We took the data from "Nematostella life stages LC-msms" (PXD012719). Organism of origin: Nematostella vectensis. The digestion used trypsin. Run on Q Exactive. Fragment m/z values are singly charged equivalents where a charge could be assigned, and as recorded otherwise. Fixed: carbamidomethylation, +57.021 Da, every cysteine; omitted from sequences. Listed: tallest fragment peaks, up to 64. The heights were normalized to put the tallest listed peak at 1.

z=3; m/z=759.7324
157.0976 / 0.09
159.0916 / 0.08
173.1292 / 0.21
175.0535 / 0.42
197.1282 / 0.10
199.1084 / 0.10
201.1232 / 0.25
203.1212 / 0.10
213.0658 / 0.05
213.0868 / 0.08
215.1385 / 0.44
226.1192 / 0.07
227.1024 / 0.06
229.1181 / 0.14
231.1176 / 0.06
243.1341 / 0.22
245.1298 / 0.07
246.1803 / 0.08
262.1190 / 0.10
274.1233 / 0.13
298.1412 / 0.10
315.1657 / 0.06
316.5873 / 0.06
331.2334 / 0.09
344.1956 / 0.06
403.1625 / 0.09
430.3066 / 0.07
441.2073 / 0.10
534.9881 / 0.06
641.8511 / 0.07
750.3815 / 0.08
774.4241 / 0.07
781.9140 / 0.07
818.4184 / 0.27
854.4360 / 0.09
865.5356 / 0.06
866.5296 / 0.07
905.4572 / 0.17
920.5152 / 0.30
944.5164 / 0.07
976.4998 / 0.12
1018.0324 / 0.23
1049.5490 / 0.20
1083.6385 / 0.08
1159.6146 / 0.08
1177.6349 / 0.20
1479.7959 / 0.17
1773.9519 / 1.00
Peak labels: y_3 +LAK = 331.2334, y_4 +V = 430.3066, y_8 = 920.5152, y_9 +E = 1049.5490, y_10 +K = 1177.6349, y_13++ +AWL = 774.4241, y_15 +PE = 1773.9519, y_17++ +FN = 1018.0324, b_2 +EL = 243.1341, y_2-NH3 = 201.1232, y_10-H2O = 1159.6146, a_2 = 215.1385, internal PT = 199.1084, internal PE = 227.1024, internal EV = 229.1181, internal FN = 262.1190, internal PEA = 298.1412, W immonium = 159.0916
Likeliest peptide: ELFNPEAWLKEPTYEVLAK - very likely
Elemental formula: C108H161N23O31
Share of listed intensity explained: 54%
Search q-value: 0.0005
From protein: SAP30-binding protein (NEMVEDRAFT_v1g244938, A7SFM7)
Position in protein: 182-200
Protein's organism: Nematostella vectensis